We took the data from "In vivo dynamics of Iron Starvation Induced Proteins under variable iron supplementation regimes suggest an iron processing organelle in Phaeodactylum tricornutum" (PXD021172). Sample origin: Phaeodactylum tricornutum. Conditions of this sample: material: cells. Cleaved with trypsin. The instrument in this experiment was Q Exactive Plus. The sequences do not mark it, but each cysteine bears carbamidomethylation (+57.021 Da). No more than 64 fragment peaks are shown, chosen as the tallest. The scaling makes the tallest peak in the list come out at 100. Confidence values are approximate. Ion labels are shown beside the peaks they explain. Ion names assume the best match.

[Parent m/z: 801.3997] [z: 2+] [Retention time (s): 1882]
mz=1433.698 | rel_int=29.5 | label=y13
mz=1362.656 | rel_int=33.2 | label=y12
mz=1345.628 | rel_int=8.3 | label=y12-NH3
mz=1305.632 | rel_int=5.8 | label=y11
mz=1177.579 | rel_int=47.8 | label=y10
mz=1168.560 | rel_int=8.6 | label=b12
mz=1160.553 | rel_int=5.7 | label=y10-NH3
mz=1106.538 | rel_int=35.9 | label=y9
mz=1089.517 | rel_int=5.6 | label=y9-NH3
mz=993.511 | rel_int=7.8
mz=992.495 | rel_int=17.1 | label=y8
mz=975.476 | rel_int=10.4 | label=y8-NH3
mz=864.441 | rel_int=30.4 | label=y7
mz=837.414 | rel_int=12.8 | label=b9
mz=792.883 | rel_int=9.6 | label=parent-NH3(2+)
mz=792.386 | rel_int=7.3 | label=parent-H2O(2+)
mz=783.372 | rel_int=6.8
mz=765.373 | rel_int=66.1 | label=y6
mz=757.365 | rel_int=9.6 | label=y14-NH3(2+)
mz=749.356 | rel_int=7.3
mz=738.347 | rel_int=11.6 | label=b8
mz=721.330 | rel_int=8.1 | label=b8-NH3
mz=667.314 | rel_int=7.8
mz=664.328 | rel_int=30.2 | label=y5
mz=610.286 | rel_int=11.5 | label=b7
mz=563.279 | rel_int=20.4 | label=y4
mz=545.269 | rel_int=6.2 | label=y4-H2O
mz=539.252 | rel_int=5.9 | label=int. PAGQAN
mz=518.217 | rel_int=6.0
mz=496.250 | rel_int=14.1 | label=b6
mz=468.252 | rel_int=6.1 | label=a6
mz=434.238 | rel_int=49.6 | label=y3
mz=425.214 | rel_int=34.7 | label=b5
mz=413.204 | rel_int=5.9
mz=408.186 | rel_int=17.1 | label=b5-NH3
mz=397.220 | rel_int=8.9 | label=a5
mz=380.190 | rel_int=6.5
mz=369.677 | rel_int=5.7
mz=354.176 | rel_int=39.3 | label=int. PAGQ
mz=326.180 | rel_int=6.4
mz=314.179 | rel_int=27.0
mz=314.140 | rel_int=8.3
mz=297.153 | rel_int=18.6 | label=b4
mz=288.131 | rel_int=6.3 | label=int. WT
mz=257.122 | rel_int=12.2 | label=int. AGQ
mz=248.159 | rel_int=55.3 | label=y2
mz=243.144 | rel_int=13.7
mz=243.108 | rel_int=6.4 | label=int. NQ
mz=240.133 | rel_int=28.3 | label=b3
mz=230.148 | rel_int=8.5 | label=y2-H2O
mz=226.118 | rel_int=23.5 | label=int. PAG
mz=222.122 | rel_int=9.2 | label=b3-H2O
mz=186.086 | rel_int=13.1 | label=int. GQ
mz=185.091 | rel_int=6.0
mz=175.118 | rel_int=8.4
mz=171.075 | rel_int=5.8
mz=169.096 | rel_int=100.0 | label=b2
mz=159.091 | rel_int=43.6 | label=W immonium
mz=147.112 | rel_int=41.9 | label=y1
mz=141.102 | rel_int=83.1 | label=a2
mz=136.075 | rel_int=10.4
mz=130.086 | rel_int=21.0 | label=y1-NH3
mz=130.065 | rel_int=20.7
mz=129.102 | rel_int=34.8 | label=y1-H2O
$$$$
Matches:
#1 APAGQANQVTTEWTK	99%
Modified residues: none | Calculated mass: 1600.7845 Da | Matched intensity: 87% | Bonds covered: 13 of 14 | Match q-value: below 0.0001 | Measured neutral mass: 1600.785 Da | Order not fixed by the main ion series: A1-P2